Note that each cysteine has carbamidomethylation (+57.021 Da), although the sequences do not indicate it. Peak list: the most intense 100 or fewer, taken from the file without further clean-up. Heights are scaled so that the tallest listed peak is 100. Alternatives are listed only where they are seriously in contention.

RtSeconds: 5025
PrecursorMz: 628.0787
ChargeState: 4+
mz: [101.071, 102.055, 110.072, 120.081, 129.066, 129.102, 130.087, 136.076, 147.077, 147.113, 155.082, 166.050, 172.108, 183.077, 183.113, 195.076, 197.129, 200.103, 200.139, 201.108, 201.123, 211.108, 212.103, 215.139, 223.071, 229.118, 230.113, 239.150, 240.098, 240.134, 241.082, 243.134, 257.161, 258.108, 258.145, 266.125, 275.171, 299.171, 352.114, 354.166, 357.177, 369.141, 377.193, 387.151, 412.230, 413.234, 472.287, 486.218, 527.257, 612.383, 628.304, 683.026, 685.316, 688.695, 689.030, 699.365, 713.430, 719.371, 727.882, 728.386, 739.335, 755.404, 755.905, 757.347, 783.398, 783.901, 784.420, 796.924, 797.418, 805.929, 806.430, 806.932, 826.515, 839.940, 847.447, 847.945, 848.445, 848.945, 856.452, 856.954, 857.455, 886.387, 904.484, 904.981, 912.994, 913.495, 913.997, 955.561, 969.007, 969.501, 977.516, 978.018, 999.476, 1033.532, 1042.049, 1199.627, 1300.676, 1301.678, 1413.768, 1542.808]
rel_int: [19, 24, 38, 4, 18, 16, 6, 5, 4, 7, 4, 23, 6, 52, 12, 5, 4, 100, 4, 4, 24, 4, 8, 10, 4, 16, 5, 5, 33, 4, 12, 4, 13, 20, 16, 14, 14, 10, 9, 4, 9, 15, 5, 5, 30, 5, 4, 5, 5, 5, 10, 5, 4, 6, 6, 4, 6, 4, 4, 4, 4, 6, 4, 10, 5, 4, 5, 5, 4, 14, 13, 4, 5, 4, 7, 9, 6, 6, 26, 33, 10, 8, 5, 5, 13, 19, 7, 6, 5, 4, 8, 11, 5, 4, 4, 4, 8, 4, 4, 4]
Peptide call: AQVEQELTTLRLQLEETDHQK 99%
Modifications: none
Monoisotopic mass: 2508.2820 Da
Mass error: +1.5 ppm
Organism: Mus musculus
Fragment assignments:
m/z 101.071: imm. Q
m/z 102.055: imm. E
m/z 110.072: imm. H
m/z 129.102: y1-H2O
m/z 130.087: y1-NH3
m/z 147.113: y1
m/z 172.108: a2
m/z 183.077: b2-NH3
m/z 197.129: int. LT-H2O
m/z 200.103: b2
m/z 201.108: b2 M+1
m/z 201.123: int. VE-CO
m/z 211.108: int. VE-H2O
m/z 215.139: int. LT
m/z 229.118: int. VE
m/z 230.113: int. EQ-CO
m/z 240.098: int. EQ-H2O
m/z 243.134: int. EL
m/z 257.161: y2-H2O
m/z 258.108: int. EQ
m/z 258.145: y2-NH3
m/z 266.125: int. HQ
m/z 275.171: y2
m/z 299.171: b3
m/z 357.177: int. QVE
m/z 369.141: int. EQE-H2O
m/z 387.151: int. EQE
m/z 412.230: y3
m/z 413.234: y3 M+1
m/z 472.287: int. TTLR
m/z 486.218: int. VEQE
m/z 527.257: y4
m/z 685.316: b6
m/z 739.335: y6-H2O
m/z 755.404: y12++
m/z 755.905: y12++ M+1
m/z 757.347: y6
m/z 796.924: y13-H2O++
m/z 797.418: y13-H2O++ M+1
m/z 805.929: y13++
m/z 806.430: y13++ M+1
m/z 806.932: y13++ M+2
m/z 847.447: y14-H2O++
m/z 847.945: y14-NH3++
m/z 848.445: y14-NH3++ M+1
m/z 848.945: y14-NH3++ M+2
m/z 856.452: y14++
m/z 856.954: y14++ M+1
m/z 857.455: y14++ M+2
m/z 886.387: y7
m/z 904.484: y15-NH3++
m/z 904.981: y15-NH3++ M+1
m/z 912.994: y15++
m/z 913.495: y15++ M+1
m/z 913.997: y15++ M+2
m/z 969.007: y16-NH3++
m/z 969.501: y16-NH3++ M+1
m/z 977.516: y16++
m/z 978.018: y16++ M+1
m/z 999.476: y8

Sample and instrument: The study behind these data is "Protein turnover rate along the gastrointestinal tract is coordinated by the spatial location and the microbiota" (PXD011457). Material from Mus musculus was analysed. Sample conditions: fraction: SAX fraction pH 3. Proteolysis: trypsin. Fragmentation | HCD.